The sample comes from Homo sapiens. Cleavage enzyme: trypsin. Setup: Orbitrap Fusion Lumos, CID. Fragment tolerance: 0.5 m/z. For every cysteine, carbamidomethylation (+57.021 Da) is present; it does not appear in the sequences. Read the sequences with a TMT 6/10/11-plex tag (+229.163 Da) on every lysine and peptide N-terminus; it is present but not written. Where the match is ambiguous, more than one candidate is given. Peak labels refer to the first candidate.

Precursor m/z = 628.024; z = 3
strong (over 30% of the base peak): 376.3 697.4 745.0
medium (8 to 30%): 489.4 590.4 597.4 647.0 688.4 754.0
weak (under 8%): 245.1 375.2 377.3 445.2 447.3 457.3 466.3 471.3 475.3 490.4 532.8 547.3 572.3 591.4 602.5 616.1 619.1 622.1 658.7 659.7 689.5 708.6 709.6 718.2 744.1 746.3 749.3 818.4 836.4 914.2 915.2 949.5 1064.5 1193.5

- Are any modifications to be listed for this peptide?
  No.

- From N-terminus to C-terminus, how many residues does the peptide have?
  Residue count: 12.

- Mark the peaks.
  245.1 is y2++ | 376.3 is y1 | 377.3 is y1 isotope | 457.3 is b2 | 466.3 is b6-H2O++ | 475.3 is b6++ | 489.4 is y2 | 490.4 is y2 isotope | 532.8 is b7++ | 590.4 is y3 | 591.4 is y3 isotope | 597.4 is b8++ | 647.0 is b9++ | 688.4 is b10-H2O++ | 697.4 is b10++ | 745.0 is b11-H2O++ | 749.3 is b4 | 754.0 is b11++ | 949.5 is b6 | 1193.5 is b8

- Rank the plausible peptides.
  NIYESLDEVTIK
Confidence: 0.99

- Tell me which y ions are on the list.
  y1, y2 and y3.